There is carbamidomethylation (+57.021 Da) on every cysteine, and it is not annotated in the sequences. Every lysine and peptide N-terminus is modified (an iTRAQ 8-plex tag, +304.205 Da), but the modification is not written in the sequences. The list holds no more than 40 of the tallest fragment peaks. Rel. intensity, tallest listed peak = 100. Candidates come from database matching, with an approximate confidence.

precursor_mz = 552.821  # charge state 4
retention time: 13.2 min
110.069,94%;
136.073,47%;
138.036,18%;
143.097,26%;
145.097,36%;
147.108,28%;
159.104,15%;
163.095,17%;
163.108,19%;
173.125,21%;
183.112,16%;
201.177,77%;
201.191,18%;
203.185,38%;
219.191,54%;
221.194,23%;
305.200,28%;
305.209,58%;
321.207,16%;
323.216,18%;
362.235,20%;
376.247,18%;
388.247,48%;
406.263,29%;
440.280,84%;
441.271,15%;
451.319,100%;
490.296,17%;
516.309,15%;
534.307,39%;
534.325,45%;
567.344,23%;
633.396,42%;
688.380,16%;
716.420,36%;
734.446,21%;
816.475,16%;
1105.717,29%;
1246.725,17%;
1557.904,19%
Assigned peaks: 451.319 is y1 | 136.073 is Imm-Y | 633.396 is b3 | 305.200 is y3^2 | 1557.904 is y9-H2O | 376.247 is b1
Peptide matches: {"ATRGGYWKATGK": "fairly confident, 90%"}
PTMs: only the fixed ones
Formula: C79[13C]21H162N27[15N]3O25
Calculated mass: 2207.2943 Da
Matched intensity: 19%
Observed mass: 2207.255 Da
Order not shown by the fragments: T2-R3, G4-A9, T10-G11

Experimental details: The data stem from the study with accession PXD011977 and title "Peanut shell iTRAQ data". The sample was sourced from Arachis hypogaea. The sample was digested using trypsin. Acquisition was done on TripleTOF 5600.